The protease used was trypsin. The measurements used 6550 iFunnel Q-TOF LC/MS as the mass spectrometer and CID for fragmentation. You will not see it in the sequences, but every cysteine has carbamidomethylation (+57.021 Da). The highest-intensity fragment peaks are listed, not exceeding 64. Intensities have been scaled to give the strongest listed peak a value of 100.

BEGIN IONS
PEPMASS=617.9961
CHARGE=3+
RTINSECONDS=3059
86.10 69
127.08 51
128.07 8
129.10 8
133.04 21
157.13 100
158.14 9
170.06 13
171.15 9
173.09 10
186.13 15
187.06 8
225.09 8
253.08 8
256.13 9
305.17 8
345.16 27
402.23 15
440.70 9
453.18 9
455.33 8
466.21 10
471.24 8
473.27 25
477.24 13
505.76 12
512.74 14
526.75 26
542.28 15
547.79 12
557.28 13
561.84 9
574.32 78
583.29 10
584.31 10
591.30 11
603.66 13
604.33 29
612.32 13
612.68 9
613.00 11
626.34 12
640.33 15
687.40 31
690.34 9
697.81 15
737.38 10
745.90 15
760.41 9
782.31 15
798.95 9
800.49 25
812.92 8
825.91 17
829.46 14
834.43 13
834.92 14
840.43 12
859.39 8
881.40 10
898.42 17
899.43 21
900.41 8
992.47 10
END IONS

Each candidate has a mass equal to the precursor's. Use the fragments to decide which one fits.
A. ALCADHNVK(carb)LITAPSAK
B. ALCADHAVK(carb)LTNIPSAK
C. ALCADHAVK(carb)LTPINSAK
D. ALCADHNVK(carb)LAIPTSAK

Option A.

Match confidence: 90%
Annotated peaks:
86.10: Imm-L/I
157.13: a2
158.14: a2 M+1
256.13: int. APS
345.16: b3
402.23: y4
466.21: int. DHNV
473.27: y5
526.75: b9++
574.32: y6
583.29: b10++
612.32: prec-NH3+++
687.40: y7
745.90: y14-NH3++
782.31: b7
800.49: y8
825.91: y15-NH3++
834.43: y15++
881.40: b8